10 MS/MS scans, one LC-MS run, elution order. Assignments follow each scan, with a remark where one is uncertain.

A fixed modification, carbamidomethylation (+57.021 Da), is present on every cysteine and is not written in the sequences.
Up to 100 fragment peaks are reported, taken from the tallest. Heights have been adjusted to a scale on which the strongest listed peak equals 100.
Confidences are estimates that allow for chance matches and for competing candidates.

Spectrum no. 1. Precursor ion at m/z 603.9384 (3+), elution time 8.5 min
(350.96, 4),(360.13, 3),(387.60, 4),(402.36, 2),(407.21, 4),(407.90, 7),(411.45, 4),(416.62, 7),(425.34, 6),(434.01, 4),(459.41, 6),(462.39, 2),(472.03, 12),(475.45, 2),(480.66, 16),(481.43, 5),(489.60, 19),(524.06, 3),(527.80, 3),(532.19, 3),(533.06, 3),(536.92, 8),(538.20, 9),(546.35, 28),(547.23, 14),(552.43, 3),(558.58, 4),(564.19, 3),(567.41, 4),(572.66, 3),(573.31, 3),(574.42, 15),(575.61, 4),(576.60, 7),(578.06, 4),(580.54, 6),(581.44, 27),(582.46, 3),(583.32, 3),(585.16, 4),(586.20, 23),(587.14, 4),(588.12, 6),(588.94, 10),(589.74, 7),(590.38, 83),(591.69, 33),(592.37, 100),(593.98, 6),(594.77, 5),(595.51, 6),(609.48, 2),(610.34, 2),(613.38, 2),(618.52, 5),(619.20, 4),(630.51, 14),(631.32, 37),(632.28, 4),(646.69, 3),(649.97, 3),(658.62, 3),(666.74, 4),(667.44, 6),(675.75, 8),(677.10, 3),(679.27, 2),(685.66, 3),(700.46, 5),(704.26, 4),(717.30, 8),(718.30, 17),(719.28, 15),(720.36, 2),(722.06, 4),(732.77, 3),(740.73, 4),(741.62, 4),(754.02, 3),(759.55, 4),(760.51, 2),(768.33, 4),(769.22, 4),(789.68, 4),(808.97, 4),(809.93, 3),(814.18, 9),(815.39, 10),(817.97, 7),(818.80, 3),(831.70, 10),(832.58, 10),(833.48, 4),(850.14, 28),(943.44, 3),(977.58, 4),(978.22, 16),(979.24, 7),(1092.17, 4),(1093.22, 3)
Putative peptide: KAEM(+15.99)QDMQNSGN(+0.98)GQVR (0.70) / KAEM(+15.99)QDMQNSGNGQVR at M+1 (0.15) / KAEM(+15.99)QDMQNSGNGQ(+0.98)VR (0.10)
Precursor neutral mass: 1808.793 Da
Fragment annotation under the best match: 480.66 is y9^2 or b8-18^2, 489.60 is b8^2, 546.35 is y10^2, 574.42 is y5, 575.61 is y5 iso1, 581.44 is b10-18^2, 586.20 is b5-18, 587.14 is b5-18 iso1, 590.38 is b10^2, 631.32 is y6, 632.28 is y6 iso1, 718.30 is y7, 815.39 is y8-17, 850.14 is b7, 978.22 is b8, 979.24 is b8 iso1

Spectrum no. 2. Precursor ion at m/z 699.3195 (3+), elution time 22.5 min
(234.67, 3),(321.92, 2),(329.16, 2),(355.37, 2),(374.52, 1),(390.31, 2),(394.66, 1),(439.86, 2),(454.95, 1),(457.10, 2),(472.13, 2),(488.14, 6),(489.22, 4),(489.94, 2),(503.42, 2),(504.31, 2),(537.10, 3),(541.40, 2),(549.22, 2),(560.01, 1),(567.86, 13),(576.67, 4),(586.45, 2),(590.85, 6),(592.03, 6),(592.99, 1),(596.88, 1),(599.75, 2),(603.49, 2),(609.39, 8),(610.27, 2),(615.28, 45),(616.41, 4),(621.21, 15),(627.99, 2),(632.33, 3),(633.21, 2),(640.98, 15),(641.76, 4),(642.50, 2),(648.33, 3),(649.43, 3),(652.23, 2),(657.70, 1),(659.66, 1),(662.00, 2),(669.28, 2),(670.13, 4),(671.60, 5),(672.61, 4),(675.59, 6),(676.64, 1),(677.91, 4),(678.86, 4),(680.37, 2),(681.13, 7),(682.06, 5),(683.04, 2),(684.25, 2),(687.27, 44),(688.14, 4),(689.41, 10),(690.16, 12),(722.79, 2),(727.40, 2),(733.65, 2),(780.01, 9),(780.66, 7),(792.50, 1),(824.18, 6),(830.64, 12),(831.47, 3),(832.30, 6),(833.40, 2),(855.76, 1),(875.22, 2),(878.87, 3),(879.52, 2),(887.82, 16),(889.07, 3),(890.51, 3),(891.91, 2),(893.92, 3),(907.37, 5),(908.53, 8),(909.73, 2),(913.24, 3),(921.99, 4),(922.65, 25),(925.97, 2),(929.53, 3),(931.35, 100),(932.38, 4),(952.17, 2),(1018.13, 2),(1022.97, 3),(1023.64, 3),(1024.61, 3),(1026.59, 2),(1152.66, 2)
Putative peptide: AYSNTDM(+15.99)AEAIGQ(+0.98)SVGHTAR (0.90)
Precursor error: +4.3 ppm
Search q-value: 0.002
Precursor neutral mass: 2094.937 Da
Fragment annotation: 537.10 is b5, 541.40 is y5, 615.28 is y18-18^3, 621.21 is b12^2 or y18^3, 830.64 is y16^2, 887.82 is y17^2, 922.65 is y18-18^2, 931.35 is y18^2

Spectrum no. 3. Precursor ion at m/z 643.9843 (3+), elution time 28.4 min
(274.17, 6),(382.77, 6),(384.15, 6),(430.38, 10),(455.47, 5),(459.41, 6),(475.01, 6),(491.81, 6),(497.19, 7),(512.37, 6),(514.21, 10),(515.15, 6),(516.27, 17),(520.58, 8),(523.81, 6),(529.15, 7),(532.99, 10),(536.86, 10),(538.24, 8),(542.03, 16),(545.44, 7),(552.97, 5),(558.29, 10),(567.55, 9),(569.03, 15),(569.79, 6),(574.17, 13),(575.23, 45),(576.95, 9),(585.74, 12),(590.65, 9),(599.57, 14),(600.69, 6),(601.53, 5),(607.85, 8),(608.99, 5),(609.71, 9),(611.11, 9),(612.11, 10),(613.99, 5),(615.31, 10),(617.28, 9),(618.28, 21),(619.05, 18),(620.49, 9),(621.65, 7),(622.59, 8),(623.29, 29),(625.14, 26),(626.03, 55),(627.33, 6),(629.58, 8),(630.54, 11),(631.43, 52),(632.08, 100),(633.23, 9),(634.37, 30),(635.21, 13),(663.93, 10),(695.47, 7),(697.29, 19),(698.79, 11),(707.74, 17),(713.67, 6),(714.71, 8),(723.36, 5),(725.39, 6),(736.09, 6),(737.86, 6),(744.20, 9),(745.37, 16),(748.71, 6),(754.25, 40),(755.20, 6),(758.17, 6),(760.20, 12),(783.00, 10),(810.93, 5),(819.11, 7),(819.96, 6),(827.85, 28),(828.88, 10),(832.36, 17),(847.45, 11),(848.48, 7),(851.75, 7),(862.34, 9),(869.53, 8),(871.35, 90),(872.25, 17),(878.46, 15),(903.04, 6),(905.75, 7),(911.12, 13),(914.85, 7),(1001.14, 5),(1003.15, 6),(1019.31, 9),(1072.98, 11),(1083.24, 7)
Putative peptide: TSSFNVFKATSEN(+0.98)GGQVR (0.99)
Precursor error: +4.3 ppm
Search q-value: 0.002
Precursor neutral mass: 1928.931 Da
Fragment annotation: 274.17 is y2, 491.81 is b9^2, 516.27 is y5, 574.17 is y11^2, 576.95 is b11-18^2, 585.74 is b11^2, 618.28 is b6-18, 631.43 is y6, 697.29 is y13^2, 707.74 is b13^2, 754.25 is y14^2, 760.20 is y7, 827.85 is y15^2, 847.45 is y8, 848.48 is y8 iso1, 871.35 is y16^2, 878.46 is b17^2, 1019.31 is y10

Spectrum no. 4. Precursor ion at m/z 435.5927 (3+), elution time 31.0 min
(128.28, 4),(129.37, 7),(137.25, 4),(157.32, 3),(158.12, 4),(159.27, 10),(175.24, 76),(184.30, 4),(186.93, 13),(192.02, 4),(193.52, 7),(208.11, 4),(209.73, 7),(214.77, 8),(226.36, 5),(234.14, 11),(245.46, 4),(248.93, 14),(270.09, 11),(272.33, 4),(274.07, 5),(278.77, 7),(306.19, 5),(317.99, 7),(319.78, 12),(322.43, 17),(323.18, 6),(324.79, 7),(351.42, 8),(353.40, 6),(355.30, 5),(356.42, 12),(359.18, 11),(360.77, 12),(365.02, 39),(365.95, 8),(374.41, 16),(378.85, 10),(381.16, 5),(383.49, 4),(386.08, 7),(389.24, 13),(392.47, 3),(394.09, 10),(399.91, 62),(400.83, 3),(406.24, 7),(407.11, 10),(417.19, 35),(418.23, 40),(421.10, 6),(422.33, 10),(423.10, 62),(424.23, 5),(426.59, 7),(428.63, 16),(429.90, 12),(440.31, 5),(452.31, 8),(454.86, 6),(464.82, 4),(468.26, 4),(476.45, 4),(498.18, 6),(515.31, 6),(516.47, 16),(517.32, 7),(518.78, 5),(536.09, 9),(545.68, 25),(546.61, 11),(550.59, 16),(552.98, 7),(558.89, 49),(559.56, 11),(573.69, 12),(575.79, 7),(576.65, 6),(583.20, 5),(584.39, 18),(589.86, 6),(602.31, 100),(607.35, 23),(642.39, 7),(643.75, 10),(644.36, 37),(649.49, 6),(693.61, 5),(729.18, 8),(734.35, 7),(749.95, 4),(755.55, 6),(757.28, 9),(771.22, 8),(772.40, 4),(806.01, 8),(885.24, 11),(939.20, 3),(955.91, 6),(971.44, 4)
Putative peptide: VSSKEIIQALSK at M+2 (0.90)
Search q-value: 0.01
Precursor neutral mass: 1303.756 Da (M+2 peak)
Fragment annotation: 186.93 is b2, 234.14 is y2, 274.07 is b3, 418.23 is y4, 515.31 is y9^2, 558.89 is y10^2, 602.31 is y11^2, 644.36 is b6, 757.28 is b7

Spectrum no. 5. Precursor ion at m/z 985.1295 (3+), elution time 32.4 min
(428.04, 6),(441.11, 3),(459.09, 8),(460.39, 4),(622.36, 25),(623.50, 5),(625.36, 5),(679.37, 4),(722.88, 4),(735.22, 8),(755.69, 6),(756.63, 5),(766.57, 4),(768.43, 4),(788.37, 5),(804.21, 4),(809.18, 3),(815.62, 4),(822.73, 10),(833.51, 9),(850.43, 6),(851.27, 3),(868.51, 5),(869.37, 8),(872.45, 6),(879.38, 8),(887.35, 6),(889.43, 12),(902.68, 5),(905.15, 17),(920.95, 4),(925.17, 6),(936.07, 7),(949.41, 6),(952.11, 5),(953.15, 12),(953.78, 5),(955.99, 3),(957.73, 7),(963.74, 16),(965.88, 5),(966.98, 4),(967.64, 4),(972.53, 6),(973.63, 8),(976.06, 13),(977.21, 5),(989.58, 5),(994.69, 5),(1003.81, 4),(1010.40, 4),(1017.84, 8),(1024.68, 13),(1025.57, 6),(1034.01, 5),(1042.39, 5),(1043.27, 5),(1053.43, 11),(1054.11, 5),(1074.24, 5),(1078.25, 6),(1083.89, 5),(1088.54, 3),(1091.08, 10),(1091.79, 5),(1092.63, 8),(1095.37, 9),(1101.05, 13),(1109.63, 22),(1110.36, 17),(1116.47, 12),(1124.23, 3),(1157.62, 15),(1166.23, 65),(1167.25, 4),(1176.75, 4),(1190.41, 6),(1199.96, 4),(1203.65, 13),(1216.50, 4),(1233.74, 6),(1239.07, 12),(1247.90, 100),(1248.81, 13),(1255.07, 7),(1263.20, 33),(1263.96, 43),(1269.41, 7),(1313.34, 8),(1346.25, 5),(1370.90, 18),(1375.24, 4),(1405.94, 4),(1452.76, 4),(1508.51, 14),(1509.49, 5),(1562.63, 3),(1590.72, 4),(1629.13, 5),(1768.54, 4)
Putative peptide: AAADVFMM(+31.99)PHDQVGQM(+15.99)AEAGLLYPNTK (0.50) / AAADVFM(+31.99)MPHDQVGQM(+15.99)AEAGLLYPNTK (0.35)
Precursor neutral mass: 2952.367 Da
Fragment annotation under the best match: 428.04 is b5, 459.09 is y4, 622.36 is y5, 623.50 is y5 iso1, 735.22 is y6, 804.21 is y15^2, 815.62 is b15^2, 887.35 is y8-18, 889.43 is b16^2, 905.15 is y8, 976.06 is y9, 977.21 is y9 iso1, 1024.68 is b19^2, 1053.43 is b20^2, 1109.63 is b21^2, 1166.23 is b22^2, 1239.07 is b23-18^2, 1247.90 is b23^2, 1263.96 is y22^2, 1313.34 is y23^2, 1346.25 is b12, 1370.90 is y24^2, 1405.94 is y25^2, 1508.51 is y14, 1509.49 is y14 iso1

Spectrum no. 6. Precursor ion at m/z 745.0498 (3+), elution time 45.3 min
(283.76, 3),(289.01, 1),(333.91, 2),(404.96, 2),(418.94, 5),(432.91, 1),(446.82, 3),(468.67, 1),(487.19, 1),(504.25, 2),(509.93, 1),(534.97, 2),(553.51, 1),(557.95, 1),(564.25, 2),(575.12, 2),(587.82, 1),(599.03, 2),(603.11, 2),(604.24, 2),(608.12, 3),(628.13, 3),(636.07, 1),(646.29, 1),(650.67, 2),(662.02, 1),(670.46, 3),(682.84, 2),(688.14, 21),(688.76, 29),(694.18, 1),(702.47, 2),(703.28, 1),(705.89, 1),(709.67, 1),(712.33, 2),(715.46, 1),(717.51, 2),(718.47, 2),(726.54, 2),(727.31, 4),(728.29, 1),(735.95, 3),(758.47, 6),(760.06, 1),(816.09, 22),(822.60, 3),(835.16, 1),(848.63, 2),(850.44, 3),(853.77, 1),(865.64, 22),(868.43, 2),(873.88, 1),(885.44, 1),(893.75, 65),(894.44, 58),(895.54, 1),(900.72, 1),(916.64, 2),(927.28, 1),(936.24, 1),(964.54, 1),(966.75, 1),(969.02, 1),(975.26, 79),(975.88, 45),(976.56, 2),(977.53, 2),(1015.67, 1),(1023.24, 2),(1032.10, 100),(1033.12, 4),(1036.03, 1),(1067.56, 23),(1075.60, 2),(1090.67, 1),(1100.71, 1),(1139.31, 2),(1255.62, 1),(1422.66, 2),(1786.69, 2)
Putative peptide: VALYGVDFLM(+31.99)QDKLNEFAK (0.90)
Precursor error: +6.2 ppm
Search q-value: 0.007
Precursor neutral mass: 2232.128 Da
Fragment annotation: 504.25 is b5, 575.12 is a6, 608.12 is y5, 628.13 is y10^2, 650.67 is y16^3, 688.76 is y17^3, 758.47 is y12^2, 816.09 is y13^2, 865.64 is y14^2, 893.75 is y15^2, 975.26 is y16^2, 1032.10 is y17^2, 1067.56 is y18^2, 1786.69 is y15

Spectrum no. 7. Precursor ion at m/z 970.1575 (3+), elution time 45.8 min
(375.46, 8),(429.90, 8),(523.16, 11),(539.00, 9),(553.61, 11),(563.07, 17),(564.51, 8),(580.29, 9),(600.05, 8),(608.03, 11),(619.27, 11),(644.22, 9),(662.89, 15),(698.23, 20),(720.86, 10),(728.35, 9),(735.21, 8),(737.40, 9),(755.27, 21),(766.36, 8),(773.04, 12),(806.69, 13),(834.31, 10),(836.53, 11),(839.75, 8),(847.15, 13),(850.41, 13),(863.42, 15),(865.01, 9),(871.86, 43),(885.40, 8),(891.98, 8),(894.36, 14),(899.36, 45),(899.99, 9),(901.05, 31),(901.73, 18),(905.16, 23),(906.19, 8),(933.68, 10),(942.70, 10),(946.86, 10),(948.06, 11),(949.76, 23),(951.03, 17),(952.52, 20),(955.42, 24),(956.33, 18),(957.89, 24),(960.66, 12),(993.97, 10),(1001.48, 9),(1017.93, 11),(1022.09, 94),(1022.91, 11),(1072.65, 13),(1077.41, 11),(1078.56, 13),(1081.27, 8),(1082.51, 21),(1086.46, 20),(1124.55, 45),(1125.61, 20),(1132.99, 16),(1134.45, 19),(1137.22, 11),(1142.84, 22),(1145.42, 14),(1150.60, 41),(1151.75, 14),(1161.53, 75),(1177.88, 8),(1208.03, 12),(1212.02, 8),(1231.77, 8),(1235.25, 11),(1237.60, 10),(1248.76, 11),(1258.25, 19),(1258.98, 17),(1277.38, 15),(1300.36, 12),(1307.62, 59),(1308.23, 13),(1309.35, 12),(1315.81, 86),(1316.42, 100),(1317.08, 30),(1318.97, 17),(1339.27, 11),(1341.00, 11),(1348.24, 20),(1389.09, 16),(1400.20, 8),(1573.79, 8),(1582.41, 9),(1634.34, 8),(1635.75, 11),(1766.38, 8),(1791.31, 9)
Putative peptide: YLDTDQELEEYLASIPDSPKPSIQR at M+1 (0.90)
Precursor neutral mass: 2907.451 Da (M+1 peak)
Fragment annotation: 600.05 is y5, 644.22 is y17^3, 662.89 is y12^2, 728.35 is y6, 755.27 is y14^2, 839.75 is y22^3, 901.05 is y16^2, 1022.09 is y18^2, 1086.46 is y19^2, 1124.55 is y10, 1125.61 is y10 iso1, 1150.60 is y20^2, 1208.03 is y21^2, 1237.60 is y11, 1258.98 is y22^2, 1316.42 is y23^2

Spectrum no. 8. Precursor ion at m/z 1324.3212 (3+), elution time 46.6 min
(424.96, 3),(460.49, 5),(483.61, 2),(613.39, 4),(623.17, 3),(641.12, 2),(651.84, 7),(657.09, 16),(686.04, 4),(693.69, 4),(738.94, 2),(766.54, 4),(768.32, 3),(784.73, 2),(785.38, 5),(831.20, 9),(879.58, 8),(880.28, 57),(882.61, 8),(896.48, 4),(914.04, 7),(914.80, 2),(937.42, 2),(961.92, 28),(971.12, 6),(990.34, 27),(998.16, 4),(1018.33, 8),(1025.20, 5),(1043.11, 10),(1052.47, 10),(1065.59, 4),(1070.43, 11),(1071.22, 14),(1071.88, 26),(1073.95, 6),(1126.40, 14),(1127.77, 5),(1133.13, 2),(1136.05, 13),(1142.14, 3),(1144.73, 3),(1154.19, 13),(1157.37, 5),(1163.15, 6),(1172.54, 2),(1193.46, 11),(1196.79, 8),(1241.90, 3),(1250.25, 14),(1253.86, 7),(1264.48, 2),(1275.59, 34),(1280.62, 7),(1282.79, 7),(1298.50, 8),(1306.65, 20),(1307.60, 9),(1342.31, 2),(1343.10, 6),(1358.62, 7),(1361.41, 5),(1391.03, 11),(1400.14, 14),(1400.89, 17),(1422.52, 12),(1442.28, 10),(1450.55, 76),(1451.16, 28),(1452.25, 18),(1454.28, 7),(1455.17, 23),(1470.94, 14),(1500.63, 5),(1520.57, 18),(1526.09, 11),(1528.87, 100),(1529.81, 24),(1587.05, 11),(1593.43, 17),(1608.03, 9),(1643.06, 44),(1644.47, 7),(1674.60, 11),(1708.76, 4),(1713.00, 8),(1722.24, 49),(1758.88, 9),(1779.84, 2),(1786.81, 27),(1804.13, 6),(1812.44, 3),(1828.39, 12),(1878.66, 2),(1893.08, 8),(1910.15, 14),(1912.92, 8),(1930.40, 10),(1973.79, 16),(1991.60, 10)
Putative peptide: ANNVESAVEGVTWNDELYGYPYGVESQVLYYNKAK at M+1 (0.30) / ANNVESAVEGVTWN(+0.98)DELYGYPYGVESQVLYYNKAK (0.25) / ANNVESAVEGVTWNDELYGYPYGVESQ(+0.98)VLYYNKAK (0.20) / ANNVESAVEGVTWNDELYGYPYGVESQVLYYN(+0.98)KAK (0.20)
Precursor neutral mass: 3969.942 Da (M+1 peak)
Fragment annotation under the best match: 460.49 is y4, 623.17 is y5, 785.38 is b8, 880.28 is y15^2, 896.48 is b9-18, 990.34 is y17^2, 1025.20 is b19^2, 1052.47 is b11-18, 1070.43 is b11, 1071.88 is y18^2, 1126.40 is y9, 1250.25 is y21^2, 1400.14 is y23^2, 1422.52 is b26^2, 1450.55 is y24^2, 1528.87 is y26^2, 1593.43 is y27^2, 1643.06 is y28^2, 1674.60 is b30^2, 1713.00 is y30-18^2, 1722.24 is y30^2, 1758.88 is y15, 1786.81 is y31^2, 1893.08 is y33^2

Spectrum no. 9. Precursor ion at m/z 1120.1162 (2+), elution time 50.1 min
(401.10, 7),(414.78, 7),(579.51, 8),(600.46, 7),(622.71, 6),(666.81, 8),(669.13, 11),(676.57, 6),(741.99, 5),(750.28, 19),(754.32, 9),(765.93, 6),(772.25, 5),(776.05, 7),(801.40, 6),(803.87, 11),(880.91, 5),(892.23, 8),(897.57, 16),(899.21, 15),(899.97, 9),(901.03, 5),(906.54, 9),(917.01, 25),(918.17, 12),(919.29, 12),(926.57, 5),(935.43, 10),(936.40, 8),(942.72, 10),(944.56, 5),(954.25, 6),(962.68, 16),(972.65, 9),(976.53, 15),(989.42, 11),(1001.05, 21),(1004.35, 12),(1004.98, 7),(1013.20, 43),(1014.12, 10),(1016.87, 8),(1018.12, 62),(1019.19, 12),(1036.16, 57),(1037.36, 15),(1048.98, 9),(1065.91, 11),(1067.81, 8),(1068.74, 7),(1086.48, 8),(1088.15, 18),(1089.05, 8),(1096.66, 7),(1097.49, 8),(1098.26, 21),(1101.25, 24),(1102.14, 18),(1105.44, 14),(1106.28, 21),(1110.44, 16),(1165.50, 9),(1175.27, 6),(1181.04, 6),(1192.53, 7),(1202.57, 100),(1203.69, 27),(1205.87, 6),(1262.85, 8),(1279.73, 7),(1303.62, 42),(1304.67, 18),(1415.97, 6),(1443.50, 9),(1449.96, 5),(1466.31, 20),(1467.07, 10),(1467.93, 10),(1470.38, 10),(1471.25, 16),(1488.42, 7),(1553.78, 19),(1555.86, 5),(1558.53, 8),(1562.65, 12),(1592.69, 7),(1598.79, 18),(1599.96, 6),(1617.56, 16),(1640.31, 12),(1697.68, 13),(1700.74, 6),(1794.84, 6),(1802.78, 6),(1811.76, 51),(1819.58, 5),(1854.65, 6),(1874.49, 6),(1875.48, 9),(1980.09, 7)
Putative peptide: IVTIGGGSSYTPELIEGYILR at M+1 (0.99)
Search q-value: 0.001
Precursor neutral mass: 2238.218 Da (M+1 peak)
Fragment annotation: 401.10 is y3, 750.28 is y6, 754.32 is b9-18, 772.25 is b9, 906.54 is y17^2, 935.43 is b10, 976.53 is y8, 1013.20 is y19^2, 1036.16 is b11, 1037.36 is b11 iso1, 1105.44 is y9, 1110.44 is precursor-18^2, 1202.57 is y10, 1203.69 is y10 iso1, 1303.62 is y11, 1304.67 is y11 iso1, 1553.78 is y13, 1617.56 is b16, 1697.68 is y15, 1794.84 is y17-17, 1811.76 is y17

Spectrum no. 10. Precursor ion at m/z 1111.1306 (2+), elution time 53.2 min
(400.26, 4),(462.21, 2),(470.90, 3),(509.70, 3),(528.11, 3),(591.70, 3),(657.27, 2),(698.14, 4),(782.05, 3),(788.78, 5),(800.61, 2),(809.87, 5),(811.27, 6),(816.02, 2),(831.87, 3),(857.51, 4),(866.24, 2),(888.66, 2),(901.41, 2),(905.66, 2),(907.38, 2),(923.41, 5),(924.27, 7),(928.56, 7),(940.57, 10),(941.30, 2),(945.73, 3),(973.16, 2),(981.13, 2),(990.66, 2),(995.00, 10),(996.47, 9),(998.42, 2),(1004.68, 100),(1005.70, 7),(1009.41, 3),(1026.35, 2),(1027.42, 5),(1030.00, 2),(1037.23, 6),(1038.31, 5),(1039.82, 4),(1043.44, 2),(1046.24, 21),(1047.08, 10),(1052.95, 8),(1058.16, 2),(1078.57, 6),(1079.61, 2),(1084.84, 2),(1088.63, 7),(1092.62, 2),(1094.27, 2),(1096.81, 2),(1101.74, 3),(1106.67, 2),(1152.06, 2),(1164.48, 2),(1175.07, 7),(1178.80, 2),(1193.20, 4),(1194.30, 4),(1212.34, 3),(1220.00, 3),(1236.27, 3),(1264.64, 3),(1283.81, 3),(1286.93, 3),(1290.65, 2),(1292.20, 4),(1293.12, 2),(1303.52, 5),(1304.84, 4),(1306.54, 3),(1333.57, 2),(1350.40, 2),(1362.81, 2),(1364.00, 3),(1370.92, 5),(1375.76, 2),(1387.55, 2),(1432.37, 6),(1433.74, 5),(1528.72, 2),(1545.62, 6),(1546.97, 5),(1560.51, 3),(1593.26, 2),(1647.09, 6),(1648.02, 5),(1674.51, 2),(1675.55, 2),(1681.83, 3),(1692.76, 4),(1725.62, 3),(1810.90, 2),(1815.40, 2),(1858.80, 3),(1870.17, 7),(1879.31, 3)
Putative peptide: LVPTYTIEEFVASLEKPRK at M+1 (0.99)
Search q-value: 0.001
Precursor neutral mass: 2220.247 Da (M+1 peak)
Fragment annotation: 400.26 is y3, 857.51 is y7, 928.56 is y8, 1004.68 is y17^2, 1692.76 is b15

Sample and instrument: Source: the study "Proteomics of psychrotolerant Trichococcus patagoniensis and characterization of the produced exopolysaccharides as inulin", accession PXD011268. The sample was prepared from Trichococcus patagoniensis. Protein digestion was performed with trypsin. For these measurements the instrument was LTQ Orbitrap and fragmentation was done by CID. Expect fragment mass errors of up to 0.5 m/z.